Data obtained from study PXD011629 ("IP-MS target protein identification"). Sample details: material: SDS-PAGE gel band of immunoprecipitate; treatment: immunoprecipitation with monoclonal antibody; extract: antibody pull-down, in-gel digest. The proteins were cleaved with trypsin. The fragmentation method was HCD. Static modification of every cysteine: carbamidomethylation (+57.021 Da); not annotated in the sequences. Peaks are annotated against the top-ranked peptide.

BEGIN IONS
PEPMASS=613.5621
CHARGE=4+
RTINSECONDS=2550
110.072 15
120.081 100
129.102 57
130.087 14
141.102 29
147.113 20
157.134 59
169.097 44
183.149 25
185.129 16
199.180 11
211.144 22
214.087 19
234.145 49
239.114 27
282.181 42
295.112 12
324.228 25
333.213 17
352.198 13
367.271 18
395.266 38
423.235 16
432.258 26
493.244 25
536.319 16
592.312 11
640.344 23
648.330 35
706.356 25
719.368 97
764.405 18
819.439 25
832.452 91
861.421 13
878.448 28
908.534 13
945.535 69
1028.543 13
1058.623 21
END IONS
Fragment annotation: 147.113 -> y1 +K, 234.145 -> y2 +S, 333.213 -> y3 +V, 493.244 -> y4 +C, 592.312 -> y5 +V, 706.356 -> y6 +N, 819.439 -> y7 +L, 640.344 -> y11^2, 185.129 -> b2 +AI, 423.235 -> b4 +TH, 536.319 -> b5 +L, 764.405 -> b7 +NN, 878.448 -> b8 +N, 129.102 -> y1-H2O, 130.087 -> y1-NH3, 861.421 -> b8-NH3, 157.134 -> a2, 352.198 -> ITH internal, 110.072 -> imm. H, 120.081 -> imm. F
Hits: {"AITHLNNNFM[Oxidation]FGQKLNVCVSK": "firm"}
Monoisotopic mass: 2450.2199 Da
Share of listed intensity explained: 45%
Source protein: Heterogeneous nuclear ribonucleoprotein L (HNRNPL, P14866)
Location: 435-455
Taxon: Homo sapiens
Order not fixed by the main ion series: A1-I2, T3-H4, F9-M10, F11-K14
Probable second peptide in the scan: APILIATDVASR, 2+, precursor 613.86. Ions: 169.097 -> b2, 282.181 -> b3, 395.266 -> b4, 432.258 -> y4, 648.330 -> y6, 719.368 -> y7, 832.452 -> y8, 945.535 -> y9, 1058.623 -> y10